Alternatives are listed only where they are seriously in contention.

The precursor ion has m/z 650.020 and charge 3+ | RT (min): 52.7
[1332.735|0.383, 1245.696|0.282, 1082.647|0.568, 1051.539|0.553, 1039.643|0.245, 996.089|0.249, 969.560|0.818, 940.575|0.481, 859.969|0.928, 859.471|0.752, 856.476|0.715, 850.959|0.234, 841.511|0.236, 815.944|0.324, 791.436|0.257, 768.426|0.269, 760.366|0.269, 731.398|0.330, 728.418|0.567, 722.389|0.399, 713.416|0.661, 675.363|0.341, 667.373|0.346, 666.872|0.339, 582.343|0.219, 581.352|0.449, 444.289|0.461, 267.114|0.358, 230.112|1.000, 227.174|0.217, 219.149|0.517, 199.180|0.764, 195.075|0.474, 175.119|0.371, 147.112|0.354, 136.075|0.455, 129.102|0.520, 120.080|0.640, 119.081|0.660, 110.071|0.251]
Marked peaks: [(175.119, "y1 +R"), (444.289, "y4 +GLV"), (581.352, "y5 +H"), (728.418, "y6 +F"), (856.476, "y7 +Q"), (969.560, "y8 +L"), (1082.647, "y9 +L"), (1245.696, "y10 +Y"), (1332.735, "y11 +S"), (666.872, "y11^2"), (815.944, "y14^2 +GLQ"), (859.471, "y15^2 +S"), (230.112, "b2 +TQ"), (722.389, "y12-NH3^2"), (850.959, "y15-NH3^2"), (199.180, "internal LL-CO"), (227.174, "internal LL"), (110.071, "imm. H"), (120.080, "imm. F"), (136.075, "imm. Y"), (667.373, "y11^2+i"), (859.969, "y15^2+i")]
Peptide matches:
- TQSGLQSYLLQFHGLVR with an M+1 precursor: 0.90
Matched intensity: 62%
Cleavages seen: 11 of 16
Organism: Homo sapiens
Residues whose order the peaks leave open: T1-Q2, G4-Q6, G14-V16

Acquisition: Sample source (organism): Homo sapiens. Protease: trypsin. How were the ions fragmented? By HCD.